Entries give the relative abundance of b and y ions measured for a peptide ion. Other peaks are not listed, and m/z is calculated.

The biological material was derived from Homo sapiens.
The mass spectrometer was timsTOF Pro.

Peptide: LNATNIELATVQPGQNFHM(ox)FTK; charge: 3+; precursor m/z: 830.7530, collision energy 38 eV
<peaks>
	932.457 / 999 (y16++)
	228.134 / 787 (b2+)
	1350.626 / 668 (y11+)
	869.473 / 642 (b8+)
	299.171 / 562 (b3+)
	988.999 / 562 (y17++)
	811.393 / 542 (y14++)
	542.264 / 529 (y4+)
	1068.493 / 503 (y8+)
	1222.567 / 483 (y10+)
	627.346 / 351 (b6+)
	756.389 / 351 (b7+)
	940.510 / 318 (b9+)
	679.323 / 311 (y5+)
	1125.515 / 304 (y9+)
	1140.626 / 284 (b11+)
	611.787 / 66 (y10++)
	400.219 / 60 (b4+)
</peaks>

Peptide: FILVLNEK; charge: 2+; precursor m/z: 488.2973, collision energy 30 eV
<peaks>
	276.155 / 999 (y2+)
	503.282 / 825 (y4+)
	602.351 / 789 (y5+)
	390.198 / 666 (y3+)
	828.519 / 630 (y7+)
	715.435 / 355 (y6+)
</peaks>

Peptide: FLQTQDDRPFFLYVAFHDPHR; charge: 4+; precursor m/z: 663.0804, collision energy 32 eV
<peaks>
	409.231 / 999 (y3+)
	404.696 / 833 (y6++)
	440.215 / 808 (y7++)
	921.465 / 660 (b15++)
	823.417 / 629 (y13++)
	698.338 / 518 (b11++)
	958.981 / 506 (y15++)
	879.422 / 432 (y7+)
	978.490 / 401 (y8+)
	661.316 / 327 (y5+)
	808.385 / 302 (y6+)
	524.258 / 222 (y4+)
	1004.480 / 222 (b8+)
</peaks>

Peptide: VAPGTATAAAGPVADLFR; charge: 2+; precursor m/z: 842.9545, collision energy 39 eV
<peaks>
	740.394 / 999 (b9+)
	817.457 / 795 (y7+)
	1360.722 / 779 (y14+)
	1188.637 / 764 (y12+)
	945.515 / 613 (y9+)
	426.235 / 477 (b5+)
	874.478 / 379 (y8+)
	1016.552 / 356 (y10+)
	1087.589 / 356 (y11+)
</peaks>

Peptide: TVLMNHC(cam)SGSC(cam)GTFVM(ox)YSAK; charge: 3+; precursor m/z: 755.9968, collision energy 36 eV
<peaks>
	1033.434 / 999 (y18++)
	468.245 / 780 (y4+)
	854.350 / 698 (y15++)
	1000.434 / 678 (b9+)
	314.207 / 657 (b3+)
	856.380 / 630 (b7+)
	696.350 / 616 (b6+)
	976.892 / 561 (y17++)
	1024.920 / 540 (b18++)
	1179.517 / 527 (y10+)
	714.349 / 506 (y6+)
	1019.487 / 465 (y9+)
	1087.466 / 424 (b10+)
	652.763 / 417 (b12++)
	861.417 / 410 (y7+)
	826.355 / 356 (b15++)
	943.412 / 349 (b8+)
	962.465 / 246 (y8+)
	615.281 / 62 (y5+)
</peaks>

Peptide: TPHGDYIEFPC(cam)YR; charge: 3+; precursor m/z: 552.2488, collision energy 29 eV
<peaks>
	595.266 / 999 (y4+)
	742.334 / 834 (y5+)
	498.213 / 604 (y3+)
	728.819 / 554 (y11++)
	984.461 / 452 (y7+)
	336.167 / 426 (b3+)
	671.278 / 414 (b6+)
	871.377 / 382 (y6+)
	913.405 / 344 (b8+)
	784.362 / 337 (b7+)
	508.215 / 242 (b5+)
</peaks>

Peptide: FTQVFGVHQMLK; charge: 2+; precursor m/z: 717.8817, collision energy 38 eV
<peaks>
	812.445 / 999 (y7+)
	476.250 / 833 (b4+)
	260.197 / 798 (y2+)
	959.513 / 624 (y8+)
	519.296 / 590 (y4+)
	377.182 / 569 (b3+)
	249.123 / 548 (b2+)
	755.423 / 500 (y6+)
	656.355 / 444 (y5+)
	1058.582 / 375 (y9+)
	680.340 / 361 (b6+)
	1044.526 / 312 (b9+)
	1186.640 / 291 (y10+)
	1175.567 / 243 (b10+)
	779.409 / 132 (b7+)
</peaks>

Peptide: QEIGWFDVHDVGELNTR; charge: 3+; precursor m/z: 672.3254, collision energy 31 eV
<peaks>
	701.341 / 999 (y12++)
	794.381 / 698 (y13++)
	822.892 / 528 (y14++)
	689.358 / 523 (y6+)
	520.760 / 514 (y9++)
	428.214 / 471 (b4+)
	879.434 / 452 (y15++)
	503.294 / 424 (y4+)
	903.453 / 372 (y8+)
	570.294 / 353 (y10++)
	1040.512 / 353 (y9+)
	788.426 / 316 (y7+)
	943.955 / 316 (y16++)
	1254.607 / 259 (y11+)
	627.807 / 179 (y11++)
</peaks>

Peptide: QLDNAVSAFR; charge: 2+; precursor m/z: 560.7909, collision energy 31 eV
<peaks>
	322.187 / 999 (y2+)
	393.224 / 900 (y3+)
	650.362 / 842 (y6+)
	542.257 / 743 (b5+)
	480.257 / 660 (y4+)
	764.405 / 570 (y7+)
	879.432 / 561 (y8+)
	579.325 / 405 (y5+)
</peaks>

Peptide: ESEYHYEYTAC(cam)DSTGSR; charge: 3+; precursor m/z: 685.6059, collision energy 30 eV
<peaks>
	782.310 / 999 (y7+)
	551.212 / 691 (b8++)
	507.252 / 559 (y5+)
	622.279 / 511 (y6+)
	853.347 / 502 (y8+)
	420.220 / 453 (y4+)
	954.395 / 396 (y9+)
	809.310 / 387 (b6+)
	601.735 / 370 (b9++)
	938.353 / 317 (b7+)
	646.247 / 312 (b5+)
	1273.501 / 308 (b10+)
	855.347 / 260 (y14++)
	1101.416 / 216 (b8+)
	717.269 / 158 (b11++)
</peaks>

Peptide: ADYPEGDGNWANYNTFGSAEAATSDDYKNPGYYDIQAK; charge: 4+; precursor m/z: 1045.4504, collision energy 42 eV
<peaks>
	527.764 / 999 (y9++)
	1182.535 / 833 (y22++)
	1074.990 / 694 (y19++)
	939.431 / 645 (y16++)
	1176.459 / 618 (b11+)
	1154.024 / 562 (y21++)
	1306.593 / 548 (y24++)
	1256.069 / 534 (y23++)
	1110.508 / 493 (y20++)
	957.468 / 458 (y8+)
	459.293 / 333 (y4+)
	748.278 / 222 (b7+)
</peaks>

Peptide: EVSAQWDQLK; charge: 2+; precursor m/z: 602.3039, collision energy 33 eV
<peaks>
	975.489 / 999 (y8+)
	387.187 / 638 (b4+)
	817.420 / 604 (y6+)
	689.362 / 537 (y5+)
	503.282 / 520 (y4+)
	260.197 / 479 (y2+)
	388.255 / 403 (y3+)
	888.457 / 294 (y7+)
</peaks>

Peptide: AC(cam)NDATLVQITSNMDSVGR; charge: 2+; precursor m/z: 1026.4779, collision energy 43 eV
<peaks>
	845.382 / 999 (b8+)
	1419.726 / 837 (y13+)
	966.431 / 759 (y9+)
	746.314 / 751 (b7+)
	1079.515 / 743 (y10+)
	633.230 / 736 (b6+)
	1306.642 / 651 (y12+)
	973.441 / 627 (b9+)
	865.383 / 542 (y8+)
	1086.525 / 527 (b10+)
	461.145 / 449 (b4+)
	532.182 / 441 (b5+)
	1207.574 / 418 (y11+)
	1520.774 / 380 (y14+)
	533.268 / 178 (y5+)
</peaks>

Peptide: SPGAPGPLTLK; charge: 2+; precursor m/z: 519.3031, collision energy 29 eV
<peaks>
	725.456 / 999 (y7+)
	242.114 / 778 (b3+)
	474.329 / 375 (y4+)
	313.151 / 340 (b4+)
	571.381 / 293 (y5+)
	677.362 / 293 (b8+)
	628.403 / 284 (y6+)
	778.409 / 266 (b9+)
	853.514 / 251 (y9+)
	796.493 / 225 (y8+)
	891.493 / 165 (b10+)
	950.567 / 127 (y10+)
</peaks>